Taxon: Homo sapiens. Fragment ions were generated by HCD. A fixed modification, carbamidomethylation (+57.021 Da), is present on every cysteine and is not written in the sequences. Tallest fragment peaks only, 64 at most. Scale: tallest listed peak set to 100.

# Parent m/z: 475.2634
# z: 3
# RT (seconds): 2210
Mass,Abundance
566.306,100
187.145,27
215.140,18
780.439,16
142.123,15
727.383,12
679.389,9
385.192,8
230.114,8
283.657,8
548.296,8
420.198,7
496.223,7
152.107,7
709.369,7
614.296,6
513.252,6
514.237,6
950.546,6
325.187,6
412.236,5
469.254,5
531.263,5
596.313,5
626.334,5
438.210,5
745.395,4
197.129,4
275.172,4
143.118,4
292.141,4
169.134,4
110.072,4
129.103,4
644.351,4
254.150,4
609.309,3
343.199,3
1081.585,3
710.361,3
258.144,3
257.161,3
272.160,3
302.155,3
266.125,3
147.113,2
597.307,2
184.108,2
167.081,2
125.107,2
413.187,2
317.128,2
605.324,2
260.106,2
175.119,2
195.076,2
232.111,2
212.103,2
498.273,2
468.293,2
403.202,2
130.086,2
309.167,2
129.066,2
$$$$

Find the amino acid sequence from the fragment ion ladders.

The precursor ion at m/z 475.2634 carries charge 3+, so its neutral mass is 1422.768 Da.

The y series is read from the C-terminus and starts from water plus a proton (19.018):
y1 147.113: +128.095 = K
y2 275.172: +128.059 = Q
y3 412.236: +137.064 = H
y4 469.254: +57.018 = G
y5 566.306: +97.052 = P
y6 679.389: +113.083 = L/I
y7 780.439: +101.050 = T
y9 950.546: +170.107 = possibly A + V, or G + L/I (order not shown)
y10 1081.585: +131.039 = M
Subtracting the last y ion from MH+: 342.19 = possibly R + W (order not shown)

Starting from a proton (1.007), the b series reads from the N-terminus:
b2 215.140: +214.133 = possibly L/I + T (order not shown)
b3 343.199: +128.059 = Q
b5 531.263: +188.064 = possibly G + M, or S + T (order not shown)
b6 644.351: +113.088 = L/I
b7 745.395: +101.044 = T

Across the two ladders, b 531.263 to the complement of y 950.546: 57.03 = G

Result: <gap 214.133>QMGLTLPGHQK, incomplete where a mass is shown. Any L could be I.

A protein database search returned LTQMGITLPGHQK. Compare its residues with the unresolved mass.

214.133 Da is LT, whose residues add up to 214.132.
The whole peptide comes to 1422.765 Da, against 1422.768 measured.

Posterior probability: 0.99
Assigned peaks: 147.113 (y(1) +K), 275.172 (y(2) +Q), 412.236 (y(3) +H), 469.254 (y(4) +G), 566.306 (y(5) +P), 283.657 (y(5)++), 679.389 (y(6) +L), 780.439 (y(7) +T), 950.546 (y(9) +GI), 1081.585 (y(10) +M), 605.324 (y(11)++ +Q), 215.140 (b(2) +LT), 343.199 (b(3) +Q), 531.263 (b(5) +MG), 644.351 (b(6) +I), 745.395 (b(7) +T), 129.103 (y(1)-H2O), 130.086 (y(1)-NH3), 257.161 (y(2)-H2O), 258.144 (y(2)-NH3), 197.129 (b(2)-H2O), 325.187 (b(3)-H2O), 513.252 (b(5)-H2O), 514.237 (b(5)-NH3), 626.334 (b(6)-H2O), 727.383 (b(7)-H2O), 187.145 (a(2)), 212.103 (internal TQ-H2O), 230.114 (internal TQ), 232.111 (internal QM-CO), 254.150 (internal GIT-H2O), 260.106 (internal QM), 266.125 (internal HQ), 272.160 (internal GIT), 292.141 (internal PGH), 302.155 (internal MGI), 317.128 (internal QMG), 403.202 (internal MGIT), 420.198 (internal PGHQ), 110.072 (imm(H))